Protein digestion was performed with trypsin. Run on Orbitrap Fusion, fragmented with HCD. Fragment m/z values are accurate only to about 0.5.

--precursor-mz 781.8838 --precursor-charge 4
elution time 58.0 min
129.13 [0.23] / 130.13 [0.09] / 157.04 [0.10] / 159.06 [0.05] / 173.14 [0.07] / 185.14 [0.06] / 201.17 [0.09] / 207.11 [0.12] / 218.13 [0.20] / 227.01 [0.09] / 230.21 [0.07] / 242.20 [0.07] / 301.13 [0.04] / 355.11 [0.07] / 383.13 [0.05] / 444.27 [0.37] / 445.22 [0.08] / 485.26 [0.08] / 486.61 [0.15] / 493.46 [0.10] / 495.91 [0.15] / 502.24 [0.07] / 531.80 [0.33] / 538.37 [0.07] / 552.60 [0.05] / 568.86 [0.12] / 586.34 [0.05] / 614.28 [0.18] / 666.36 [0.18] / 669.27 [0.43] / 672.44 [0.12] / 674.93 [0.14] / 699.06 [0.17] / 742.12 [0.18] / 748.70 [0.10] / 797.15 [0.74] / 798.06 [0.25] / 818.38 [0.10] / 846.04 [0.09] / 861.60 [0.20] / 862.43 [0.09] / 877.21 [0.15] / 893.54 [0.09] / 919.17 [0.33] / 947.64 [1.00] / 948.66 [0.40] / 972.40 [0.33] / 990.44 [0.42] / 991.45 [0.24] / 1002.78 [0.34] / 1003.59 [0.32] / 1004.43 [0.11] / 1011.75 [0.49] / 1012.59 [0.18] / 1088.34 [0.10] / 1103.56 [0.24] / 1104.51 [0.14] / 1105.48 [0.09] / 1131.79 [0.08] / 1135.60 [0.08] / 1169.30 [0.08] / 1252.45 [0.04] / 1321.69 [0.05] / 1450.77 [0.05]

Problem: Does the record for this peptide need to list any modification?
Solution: No, there is none to report.

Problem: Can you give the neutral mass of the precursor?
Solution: The calculation (m/z − 1.00728) × 4 returns 3123.506 Da.

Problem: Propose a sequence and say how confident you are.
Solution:
1. SFSMHDLTAIQGDEPVGHRPYQTLPEAK 99%

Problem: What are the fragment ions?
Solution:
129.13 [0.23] y1-H2O / 130.13 [0.09] ? / 157.04 [0.10] ? / 159.06 [0.05] ? / 173.14 [0.07] ? / 185.14 [0.06] ? / 201.17 [0.09] y2-NH3 / 207.11 [0.12] a2 / 218.13 [0.20] y2 / 227.01 [0.09] ? / 230.21 [0.07] ? / 242.20 [0.07] ? / 301.13 [0.04] ? / 355.11 [0.07] ? / 383.13 [0.05] ? / 444.27 [0.37] y4 / 445.22 [0.08] y4 M+1 / 485.26 [0.08] ? / 486.61 [0.15] ? / 493.46 [0.10] ? / 495.91 [0.15] b9 2+ / 502.24 [0.07] ? / 531.80 [0.33] y14 3+ / 538.37 [0.07] ? / 552.60 [0.05] ? / 568.86 [0.12] ? / 586.34 [0.05] ? / 614.28 [0.18] ? / 666.36 [0.18] ? / 669.27 [0.43] ? / 672.44 [0.12] ? / 674.93 [0.14] y18 3+ / 699.06 [0.17] y12 2+ / 742.12 [0.18] ? / 748.70 [0.10] y13 2+ / 797.15 [0.74] y14 2+ / 798.06 [0.25] ? / 818.38 [0.10] b7 / 846.04 [0.09] y23 3+ / 861.60 [0.20] y15 2+ / 862.43 [0.09] ? / 877.21 [0.15] ? / 893.54 [0.09] b17 2+ / 919.17 [0.33] y16 2+ / 947.64 [1.00] y17 2+ / 948.66 [0.40] ? / 972.40 [0.33] b9-H2O / 990.44 [0.42] b9 / 991.45 [0.24] b9 M+1 / 1002.78 [0.34] ? / 1003.59 [0.32] ? / 1004.43 [0.11] ? / 1011.75 [0.49] y18 2+ / 1012.59 [0.18] ? / 1088.34 [0.10] b20 2+ / 1103.56 [0.24] b10 or y20 2+ / 1104.51 [0.14] ? / 1105.48 [0.09] ? / 1131.79 [0.08] ? / 1135.60 [0.08] ? / 1169.30 [0.08] ? / 1252.45 [0.04] ? / 1321.69 [0.05] y11-H2O / 1450.77 [0.05] ?

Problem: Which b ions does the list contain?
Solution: b7, b9, b17 and b20.

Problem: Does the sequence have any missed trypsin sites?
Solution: No, none.

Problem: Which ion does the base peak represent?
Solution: Peak at m/z 947.64, assigned y17 2+: the last 17 residues (GDEPVGHRPYQTLPEAK), charge 2+.

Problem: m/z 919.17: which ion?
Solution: m/z 919.17, ion y16 2+, the last 16 residues (DEPVGHRPYQTLPEAK), charge 2+.